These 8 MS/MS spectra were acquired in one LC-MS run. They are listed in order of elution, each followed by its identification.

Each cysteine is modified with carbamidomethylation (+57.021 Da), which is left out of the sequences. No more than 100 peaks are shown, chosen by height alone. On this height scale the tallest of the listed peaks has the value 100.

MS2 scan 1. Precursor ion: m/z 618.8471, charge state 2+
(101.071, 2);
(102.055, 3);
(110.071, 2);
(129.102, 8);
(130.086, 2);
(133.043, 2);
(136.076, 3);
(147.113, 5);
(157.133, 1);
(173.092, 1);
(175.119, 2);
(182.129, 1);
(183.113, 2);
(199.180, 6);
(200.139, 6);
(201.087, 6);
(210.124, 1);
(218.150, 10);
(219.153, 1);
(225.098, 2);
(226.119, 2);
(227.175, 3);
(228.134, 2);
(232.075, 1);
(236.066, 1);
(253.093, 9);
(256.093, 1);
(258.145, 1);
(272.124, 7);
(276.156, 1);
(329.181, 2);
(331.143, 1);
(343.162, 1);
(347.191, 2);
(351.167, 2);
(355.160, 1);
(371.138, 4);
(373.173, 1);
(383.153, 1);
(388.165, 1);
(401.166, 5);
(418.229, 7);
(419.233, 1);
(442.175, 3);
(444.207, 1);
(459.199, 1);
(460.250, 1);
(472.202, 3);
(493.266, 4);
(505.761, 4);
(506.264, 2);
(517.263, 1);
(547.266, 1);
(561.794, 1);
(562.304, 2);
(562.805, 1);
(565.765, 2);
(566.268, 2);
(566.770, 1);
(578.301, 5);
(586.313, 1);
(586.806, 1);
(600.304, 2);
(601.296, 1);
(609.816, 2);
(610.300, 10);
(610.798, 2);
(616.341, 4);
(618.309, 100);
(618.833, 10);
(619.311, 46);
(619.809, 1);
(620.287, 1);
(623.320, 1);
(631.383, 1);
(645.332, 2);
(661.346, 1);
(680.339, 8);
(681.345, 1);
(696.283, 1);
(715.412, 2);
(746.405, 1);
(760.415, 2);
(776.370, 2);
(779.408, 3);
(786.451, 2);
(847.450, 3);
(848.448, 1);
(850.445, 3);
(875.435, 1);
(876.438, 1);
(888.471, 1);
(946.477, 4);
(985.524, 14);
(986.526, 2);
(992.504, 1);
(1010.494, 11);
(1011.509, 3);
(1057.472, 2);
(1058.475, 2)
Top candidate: LLYTDKGAVEK
P(correct): 90%
Other possibilities: -
Peak identities: y(1) (147.113); y(2) (276.156); y(6) (631.383); y(7) (746.405); y(8) (847.450); y(9)(2+) (505.761); y(10)(2+) (562.304); b(2) (227.175); y(1)-H2O (129.102); y(1)-NH3 (130.086); y(2)-H2O (258.145); y(9)-H2O (992.504); a(2) (199.180); E immonium (102.055); Y immonium (136.076); y(9)(2+) 13C (506.264); y(10)(2+) 13C (562.805); y(8) 13C (848.448)
Apparently also in the isolation window: QVCAVGTTVM[+15.9949]R, 2+, precursor 619.31. Ions: y(1) (175.119); b(2) (228.134); b(3) (388.165); b(4) (459.199); y(5) (623.320); y(6) (680.339); y(7) (779.408); y(8) (850.445)

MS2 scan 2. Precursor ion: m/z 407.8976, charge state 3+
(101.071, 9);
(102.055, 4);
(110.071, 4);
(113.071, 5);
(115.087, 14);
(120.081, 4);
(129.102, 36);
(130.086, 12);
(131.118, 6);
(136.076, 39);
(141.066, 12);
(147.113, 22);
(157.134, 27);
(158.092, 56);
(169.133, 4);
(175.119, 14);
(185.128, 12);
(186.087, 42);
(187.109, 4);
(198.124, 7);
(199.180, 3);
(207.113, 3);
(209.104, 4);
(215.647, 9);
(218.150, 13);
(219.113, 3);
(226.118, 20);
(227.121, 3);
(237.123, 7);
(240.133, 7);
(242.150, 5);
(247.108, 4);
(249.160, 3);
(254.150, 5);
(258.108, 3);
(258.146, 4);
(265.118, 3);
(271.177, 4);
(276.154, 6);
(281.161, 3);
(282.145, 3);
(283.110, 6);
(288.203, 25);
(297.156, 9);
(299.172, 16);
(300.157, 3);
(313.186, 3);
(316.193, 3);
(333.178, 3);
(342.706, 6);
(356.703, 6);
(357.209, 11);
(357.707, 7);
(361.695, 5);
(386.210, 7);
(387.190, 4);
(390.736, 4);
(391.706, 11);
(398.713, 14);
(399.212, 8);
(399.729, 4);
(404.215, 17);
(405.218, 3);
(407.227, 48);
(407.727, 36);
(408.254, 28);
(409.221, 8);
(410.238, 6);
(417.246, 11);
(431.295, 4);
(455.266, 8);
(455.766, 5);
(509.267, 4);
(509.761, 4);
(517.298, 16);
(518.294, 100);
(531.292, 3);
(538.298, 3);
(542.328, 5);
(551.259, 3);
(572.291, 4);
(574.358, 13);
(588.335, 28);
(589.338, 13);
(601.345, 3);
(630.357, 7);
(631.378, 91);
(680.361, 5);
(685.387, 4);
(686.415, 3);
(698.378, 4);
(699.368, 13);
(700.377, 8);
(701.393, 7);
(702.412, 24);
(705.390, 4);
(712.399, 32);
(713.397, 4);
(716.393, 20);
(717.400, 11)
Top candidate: KLATQYLADAK
P(correct): 90%
Other possibilities: -
Peak identities: y(1) (147.113); y(2) (218.150); y(3) (333.178); y(4) (404.215); y(5) (517.298); y(6) (680.361); b(5) (542.328); b(6) (705.390); b(10)(2+) (538.298); y(1)-H2O (129.102); y(1)-NH3 (130.086); y(4)-NH3 (387.190); Q immonium (101.071); Y immonium (136.076); y(4) 13C (405.218)
Apparently also in the isolation window: NAITELR, 2+, precursor 408.73. Ions: y(1) (175.119); b(2) (186.087); y(2) (288.203); b(3) (299.172); y(3) (417.246); y(4) (518.294); y(5) (631.378); y(6) (702.412)

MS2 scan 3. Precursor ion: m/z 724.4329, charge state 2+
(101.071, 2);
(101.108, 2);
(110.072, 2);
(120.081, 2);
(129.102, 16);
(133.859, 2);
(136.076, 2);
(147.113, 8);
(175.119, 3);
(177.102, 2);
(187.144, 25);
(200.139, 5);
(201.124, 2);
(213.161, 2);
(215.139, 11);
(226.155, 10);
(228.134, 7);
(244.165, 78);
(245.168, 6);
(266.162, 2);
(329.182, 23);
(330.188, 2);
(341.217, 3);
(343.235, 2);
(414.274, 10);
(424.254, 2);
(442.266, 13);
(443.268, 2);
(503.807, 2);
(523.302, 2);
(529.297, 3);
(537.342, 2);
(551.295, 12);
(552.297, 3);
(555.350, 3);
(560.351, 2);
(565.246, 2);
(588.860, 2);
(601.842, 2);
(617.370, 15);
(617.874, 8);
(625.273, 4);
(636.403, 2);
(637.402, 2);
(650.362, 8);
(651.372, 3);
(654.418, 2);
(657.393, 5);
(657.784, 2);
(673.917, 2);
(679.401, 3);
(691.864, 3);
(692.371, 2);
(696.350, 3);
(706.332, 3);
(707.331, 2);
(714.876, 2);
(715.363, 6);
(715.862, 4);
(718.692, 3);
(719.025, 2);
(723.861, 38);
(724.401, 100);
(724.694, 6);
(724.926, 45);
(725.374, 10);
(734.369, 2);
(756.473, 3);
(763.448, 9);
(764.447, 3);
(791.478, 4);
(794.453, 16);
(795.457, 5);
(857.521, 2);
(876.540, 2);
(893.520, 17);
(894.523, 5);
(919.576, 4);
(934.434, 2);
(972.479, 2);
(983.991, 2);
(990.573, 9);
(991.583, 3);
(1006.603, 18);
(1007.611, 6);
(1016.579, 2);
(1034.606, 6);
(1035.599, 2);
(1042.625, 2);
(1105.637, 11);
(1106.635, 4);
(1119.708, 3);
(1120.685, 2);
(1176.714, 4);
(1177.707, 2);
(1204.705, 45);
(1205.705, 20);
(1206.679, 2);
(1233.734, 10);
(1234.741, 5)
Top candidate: TINILVHKDAVPK
P(correct): 99%
Other possibilities: -
Peak identities: y(1) (147.113); y(2) (244.165); y(3) (343.235); y(4) (414.274); y(5) (529.297); y(6) (657.393); y(7) (794.453); y(8) (893.520); y(9) (1006.603); y(9)(2+) (503.807); y(10)(2+) (560.351); y(11) (1233.734); y(11)(2+) (617.370); y(12)(2+) (673.917); b(2) (215.139); b(3) (329.182); b(4) (442.266); b(5) (555.350); b(6) (654.418); b(7) (791.478); b(8) (919.576); b(9) (1034.606); b(10) (1105.637); b(11) (1204.705); y(1)-H2O (129.102); y(2)-H2O (226.155); b(4)-H2O (424.254); b(5)-H2O (537.342); b(6)-H2O (636.403); a(2) (187.144); a(11) (1176.714); int. IN-CO (200.139); int. LV (213.161); int. IN (228.134); int. HK (266.162); int. INI (341.217); K immonium (101.108); H immonium (110.072); y(2) 13C (245.168); b(3) 13C (330.188); b(4) 13C (443.268); y(11)(2+) 13C (617.874); y(7) 13C (795.457); y(8) 13C (894.523); y(9) 13C (1007.611); b(10) 13C (1106.635); b(11) 13C (1205.705); y(11) 13C (1234.741)

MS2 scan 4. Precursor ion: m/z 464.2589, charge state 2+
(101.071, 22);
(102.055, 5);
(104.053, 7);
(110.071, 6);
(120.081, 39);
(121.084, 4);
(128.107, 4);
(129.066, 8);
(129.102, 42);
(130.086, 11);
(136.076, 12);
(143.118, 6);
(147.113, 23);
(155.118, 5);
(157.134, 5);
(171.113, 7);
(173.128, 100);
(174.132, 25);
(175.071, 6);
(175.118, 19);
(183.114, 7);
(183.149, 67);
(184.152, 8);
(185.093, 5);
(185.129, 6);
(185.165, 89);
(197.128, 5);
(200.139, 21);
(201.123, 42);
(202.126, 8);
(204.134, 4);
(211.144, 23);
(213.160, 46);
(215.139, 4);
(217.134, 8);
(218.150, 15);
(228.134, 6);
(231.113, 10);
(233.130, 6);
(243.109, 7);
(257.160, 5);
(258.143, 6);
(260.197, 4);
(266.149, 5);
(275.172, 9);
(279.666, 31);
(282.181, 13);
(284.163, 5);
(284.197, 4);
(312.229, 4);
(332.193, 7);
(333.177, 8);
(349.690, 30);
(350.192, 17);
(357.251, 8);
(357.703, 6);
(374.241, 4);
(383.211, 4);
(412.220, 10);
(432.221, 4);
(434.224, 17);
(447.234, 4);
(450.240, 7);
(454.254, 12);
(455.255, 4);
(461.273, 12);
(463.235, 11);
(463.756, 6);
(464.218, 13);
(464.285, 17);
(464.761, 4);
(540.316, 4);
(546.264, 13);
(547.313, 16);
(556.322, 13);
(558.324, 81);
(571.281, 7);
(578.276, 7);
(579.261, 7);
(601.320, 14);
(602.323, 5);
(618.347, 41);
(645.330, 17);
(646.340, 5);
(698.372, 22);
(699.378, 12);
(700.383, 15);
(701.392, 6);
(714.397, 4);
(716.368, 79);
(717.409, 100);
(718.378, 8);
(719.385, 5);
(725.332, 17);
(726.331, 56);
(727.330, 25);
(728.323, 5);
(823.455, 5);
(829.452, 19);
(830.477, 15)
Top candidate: NLDVEPIK
P(correct): 90%
Other possibilities: -
Peak identities: y(1) (147.113); y(2) (260.197); y(3) (357.251); y(6) (700.383); b(2) (228.134); y(1)-H2O (129.102); y(1)-NH3 (130.086); a(2) (200.139); E immonium (102.055); y(6) 13C (701.392)
Apparently also in the isolation window: TVFDMGGAK, 2+, precursor 463.22. Ions: b(2) (201.123); y(2) (218.150); y(3) (275.172); y(4) (332.193); y(5) (463.235); y(7) (725.332)

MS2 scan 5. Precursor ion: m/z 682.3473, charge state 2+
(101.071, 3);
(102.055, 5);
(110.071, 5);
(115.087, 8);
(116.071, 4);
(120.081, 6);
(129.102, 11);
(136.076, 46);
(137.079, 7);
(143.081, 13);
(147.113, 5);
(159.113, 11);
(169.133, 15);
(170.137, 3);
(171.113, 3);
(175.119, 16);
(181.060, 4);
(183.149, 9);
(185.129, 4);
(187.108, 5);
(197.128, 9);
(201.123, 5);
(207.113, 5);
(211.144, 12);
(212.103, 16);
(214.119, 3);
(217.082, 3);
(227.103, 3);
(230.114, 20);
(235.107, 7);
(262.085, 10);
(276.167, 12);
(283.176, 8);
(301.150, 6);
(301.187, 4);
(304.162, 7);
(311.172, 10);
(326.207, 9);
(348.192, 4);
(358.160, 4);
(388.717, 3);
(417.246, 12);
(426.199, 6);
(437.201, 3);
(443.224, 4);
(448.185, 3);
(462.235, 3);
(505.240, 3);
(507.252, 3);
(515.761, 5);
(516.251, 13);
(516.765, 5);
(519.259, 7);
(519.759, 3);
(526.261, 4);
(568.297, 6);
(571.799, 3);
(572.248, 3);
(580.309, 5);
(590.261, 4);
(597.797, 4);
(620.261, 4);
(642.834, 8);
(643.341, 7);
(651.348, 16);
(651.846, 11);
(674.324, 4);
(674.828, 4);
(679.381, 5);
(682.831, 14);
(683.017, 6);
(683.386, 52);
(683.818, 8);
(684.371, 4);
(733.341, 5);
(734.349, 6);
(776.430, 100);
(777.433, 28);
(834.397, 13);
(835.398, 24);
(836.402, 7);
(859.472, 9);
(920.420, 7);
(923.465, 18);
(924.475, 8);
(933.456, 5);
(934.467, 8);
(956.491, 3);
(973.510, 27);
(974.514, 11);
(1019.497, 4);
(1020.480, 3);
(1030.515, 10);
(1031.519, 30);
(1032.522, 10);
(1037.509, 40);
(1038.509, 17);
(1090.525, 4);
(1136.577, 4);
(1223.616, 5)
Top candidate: LGYPVTIDNDTR
P(correct): 99%
Other possibilities: -
Peak identities: y(1) (175.119); y(2) (276.167); y(4) (505.240); y(5) (620.261); y(6) (733.341); y(7) (834.397); y(8) (933.456); y(9) (1030.515); y(9)(2+) (515.761); b(2) (171.113); b(8) (859.472); b(9) (973.510); y(9)-NH3(2+) (507.252); b(9)-NH3 (956.491); Y immonium (136.076); Y immonium 13C (137.079); b(9) 13C (974.514)
Apparently also in the isolation window: AASVNM[+15.9949]PYVIER, 2+, precursor 683.35. Ions: b(2) (143.081); b(3) (230.114); y(2) (304.162); y(3) (417.246); b(5) (443.224); b(6) (590.261); y(5) (679.381); y(6) (776.430); y(7) (923.465); y(8) (1037.509); y(9) (1136.577); y(10) (1223.616)

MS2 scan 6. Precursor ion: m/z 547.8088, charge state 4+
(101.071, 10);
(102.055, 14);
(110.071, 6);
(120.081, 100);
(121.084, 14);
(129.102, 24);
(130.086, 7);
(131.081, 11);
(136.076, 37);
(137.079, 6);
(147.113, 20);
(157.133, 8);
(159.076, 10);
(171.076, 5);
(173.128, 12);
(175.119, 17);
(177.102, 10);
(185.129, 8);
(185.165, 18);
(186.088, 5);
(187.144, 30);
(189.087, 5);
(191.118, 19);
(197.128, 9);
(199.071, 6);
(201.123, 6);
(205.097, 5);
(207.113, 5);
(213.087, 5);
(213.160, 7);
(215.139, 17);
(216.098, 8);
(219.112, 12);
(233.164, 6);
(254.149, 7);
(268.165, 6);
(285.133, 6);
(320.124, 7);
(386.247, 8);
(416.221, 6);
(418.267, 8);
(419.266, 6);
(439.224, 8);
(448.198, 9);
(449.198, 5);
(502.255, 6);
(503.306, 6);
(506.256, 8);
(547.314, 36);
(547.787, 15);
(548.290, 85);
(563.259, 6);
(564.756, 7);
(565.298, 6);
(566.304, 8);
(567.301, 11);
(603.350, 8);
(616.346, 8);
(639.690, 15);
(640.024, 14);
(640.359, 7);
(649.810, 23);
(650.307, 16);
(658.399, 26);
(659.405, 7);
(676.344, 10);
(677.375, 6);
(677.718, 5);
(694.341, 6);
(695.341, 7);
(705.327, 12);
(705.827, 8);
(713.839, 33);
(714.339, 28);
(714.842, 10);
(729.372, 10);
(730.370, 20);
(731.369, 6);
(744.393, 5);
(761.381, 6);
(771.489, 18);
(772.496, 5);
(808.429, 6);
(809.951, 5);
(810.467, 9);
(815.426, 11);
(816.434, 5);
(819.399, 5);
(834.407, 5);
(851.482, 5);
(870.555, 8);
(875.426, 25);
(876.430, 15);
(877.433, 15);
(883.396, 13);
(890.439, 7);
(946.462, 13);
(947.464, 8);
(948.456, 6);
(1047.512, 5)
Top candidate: ASLANLNEKDYVVIGQGIKR
P(correct): 90%
Other possibilities: -
Peak identities: y(1) (175.119); y(6) (658.399); y(7) (771.489); y(7)(2+) (386.247); y(8) (870.555); y(14)(2+) (809.951); y(17)(3+) (639.690); y(18)(3+) (677.375); b(2) (159.076); b(3)-H2O (254.149); b(5)-H2O (439.224); a(2) (131.081); Q immonium (101.071); E immonium (102.055); Y immonium (136.076); Y immonium 13C (137.079); y(17)(3+) 13C (640.024); y(17)(3+) 13C2 (640.359); y(6) 13C (659.405); y(7) 13C (772.496)

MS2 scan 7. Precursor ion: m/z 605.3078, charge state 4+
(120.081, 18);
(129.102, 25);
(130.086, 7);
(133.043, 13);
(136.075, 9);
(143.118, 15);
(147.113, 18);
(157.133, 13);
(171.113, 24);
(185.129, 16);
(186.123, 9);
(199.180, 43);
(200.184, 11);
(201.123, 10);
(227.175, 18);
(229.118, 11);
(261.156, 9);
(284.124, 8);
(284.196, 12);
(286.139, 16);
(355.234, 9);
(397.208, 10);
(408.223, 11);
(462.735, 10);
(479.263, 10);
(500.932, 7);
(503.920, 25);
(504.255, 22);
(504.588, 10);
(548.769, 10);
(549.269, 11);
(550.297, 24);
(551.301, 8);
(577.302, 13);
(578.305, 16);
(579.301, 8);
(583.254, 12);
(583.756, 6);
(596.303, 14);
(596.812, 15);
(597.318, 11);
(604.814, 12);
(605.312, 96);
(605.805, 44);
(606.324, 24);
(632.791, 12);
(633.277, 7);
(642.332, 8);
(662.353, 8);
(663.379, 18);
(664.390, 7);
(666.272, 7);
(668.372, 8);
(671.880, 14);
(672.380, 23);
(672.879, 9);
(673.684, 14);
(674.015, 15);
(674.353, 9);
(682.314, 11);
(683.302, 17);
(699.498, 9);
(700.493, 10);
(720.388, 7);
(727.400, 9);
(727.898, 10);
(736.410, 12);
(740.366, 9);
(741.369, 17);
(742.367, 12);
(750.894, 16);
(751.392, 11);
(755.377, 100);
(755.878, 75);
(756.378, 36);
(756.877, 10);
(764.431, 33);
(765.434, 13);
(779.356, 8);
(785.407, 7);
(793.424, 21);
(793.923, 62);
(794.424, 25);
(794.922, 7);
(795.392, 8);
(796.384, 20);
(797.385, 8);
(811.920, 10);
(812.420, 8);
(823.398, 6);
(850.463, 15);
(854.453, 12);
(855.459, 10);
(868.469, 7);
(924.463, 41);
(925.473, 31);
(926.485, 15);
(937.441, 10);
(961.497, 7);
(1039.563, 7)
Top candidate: LDGNPGELIPEEMRHAGEGAVVK
P(correct): 99%
Other possibilities: -
Peak identities: y(1) (147.113); y(12)(2+) (642.332); y(14)(2+) (755.377); y(14)(3+) (503.920); y(15)(2+) (811.920); y(16)(2+) (868.469); y(18)(2+) (961.497); y(19)(3+) (673.684); b(2) (229.118); b(3) (286.139); b(7) (683.302); b(8) (796.384); y(1)-H2O (129.102); y(1)-NH3 (130.086); y(17)-NH3(2+) (924.463); b(7)-NH3 (666.272); b(8)-NH3 (779.356); a(2) (201.123); precursor(4+) (605.312); int. PGE (284.124); int. PGEL (397.208); y(14)(3+) 13C (504.255); y(14)(3+) 13C2 (504.588); y(19)(3+) 13C (674.015); y(19)(3+) 13C2 (674.353); y(14)(2+) 13C (755.878); y(14)(2+) 13C2 (756.378); y(14)(2+) 13C3 (756.877); b(8) 13C (797.385); y(15)(2+) 13C (812.420)

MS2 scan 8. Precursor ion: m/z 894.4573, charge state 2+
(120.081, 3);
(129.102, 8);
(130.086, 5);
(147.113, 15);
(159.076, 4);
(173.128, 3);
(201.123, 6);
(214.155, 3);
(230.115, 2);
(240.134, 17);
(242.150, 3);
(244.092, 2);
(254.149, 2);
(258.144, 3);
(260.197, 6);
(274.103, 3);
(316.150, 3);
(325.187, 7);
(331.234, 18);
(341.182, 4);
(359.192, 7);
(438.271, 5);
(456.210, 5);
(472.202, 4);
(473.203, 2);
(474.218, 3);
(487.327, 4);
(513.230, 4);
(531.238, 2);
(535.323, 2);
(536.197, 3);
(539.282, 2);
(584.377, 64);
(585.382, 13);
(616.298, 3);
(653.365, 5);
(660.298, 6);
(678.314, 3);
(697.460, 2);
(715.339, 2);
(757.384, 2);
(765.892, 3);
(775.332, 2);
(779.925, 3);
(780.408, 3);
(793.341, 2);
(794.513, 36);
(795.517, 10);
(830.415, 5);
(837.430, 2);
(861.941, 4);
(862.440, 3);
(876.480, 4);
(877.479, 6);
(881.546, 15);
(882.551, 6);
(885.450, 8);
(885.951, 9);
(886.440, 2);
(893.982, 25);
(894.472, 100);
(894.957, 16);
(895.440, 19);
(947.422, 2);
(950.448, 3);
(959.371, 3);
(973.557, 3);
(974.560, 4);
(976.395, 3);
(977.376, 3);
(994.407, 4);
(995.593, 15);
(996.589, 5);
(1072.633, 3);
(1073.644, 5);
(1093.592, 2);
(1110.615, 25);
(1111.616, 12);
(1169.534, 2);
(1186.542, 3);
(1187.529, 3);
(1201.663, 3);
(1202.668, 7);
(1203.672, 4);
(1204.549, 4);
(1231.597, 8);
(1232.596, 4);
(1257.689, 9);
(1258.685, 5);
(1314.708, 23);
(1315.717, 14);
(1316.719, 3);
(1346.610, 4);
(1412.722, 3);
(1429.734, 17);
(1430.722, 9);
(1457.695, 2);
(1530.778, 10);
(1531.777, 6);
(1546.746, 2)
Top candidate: GTVTDGFDNSPLPGVAIK
P(correct): 90%
Other possibilities: -
Peak identities: y(1) (147.113); y(2) (260.197); y(3) (331.234); y(5) (487.327); y(6) (584.377); y(7) (697.460); y(8) (794.513); y(9) (881.546); y(10) (995.593); y(11) (1110.615); y(12) (1257.689); y(13) (1314.708); y(14) (1429.734); y(15) (1530.778); y(15)(2+) (765.892); b(2) (159.076); b(3) (258.144); b(4) (359.192); b(5) (474.218); b(6) (531.238); b(7) (678.314); b(8) (793.341); b(10) (994.407); b(12) (1204.549); b(15) (1457.695); y(1)-H2O (129.102); y(1)-NH3 (130.086); y(11)-NH3 (1093.592); y(15)-NH3(2+) (757.384); b(3)-H2O (240.134); b(4)-H2O (341.182); b(5)-H2O (456.210); b(6)-H2O (513.230); b(7)-H2O (660.298); b(8)-H2O (775.332); b(10)-H2O (976.395); b(10)-NH3 (977.376); b(12)-H2O (1186.542); b(12)-NH3 (1187.529); precursor-H2O(2+) (885.450); int. TV-CO (173.128); int. TV (201.123); int. PGV (254.149); int. TDG (274.103); int. VTD (316.150); int. PGVA (325.187); int. PGVAI (438.271); int. PLPGVA (535.323); F immonium (120.081); y(6) 13C (585.382); y(8) 13C (795.517); y(9) 13C (882.551); precursor-H2O(2+) 13C (885.951); y(10) 13C (996.589); y(11) 13C (1111.616); y(12) 13C (1258.685); y(13) 13C (1315.717); y(13) 13C2 (1316.719); y(15) 13C (1531.777)

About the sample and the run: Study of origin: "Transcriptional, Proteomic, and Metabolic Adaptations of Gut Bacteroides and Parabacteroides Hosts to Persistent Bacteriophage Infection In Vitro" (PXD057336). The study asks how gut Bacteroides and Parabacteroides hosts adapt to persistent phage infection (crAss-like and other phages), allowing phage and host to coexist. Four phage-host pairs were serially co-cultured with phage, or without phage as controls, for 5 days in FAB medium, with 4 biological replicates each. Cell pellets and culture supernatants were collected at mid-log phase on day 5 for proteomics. For digestion, trypsin was used. Spectra were recorded on Orbitrap Exploris 480 using HCD fragmentation.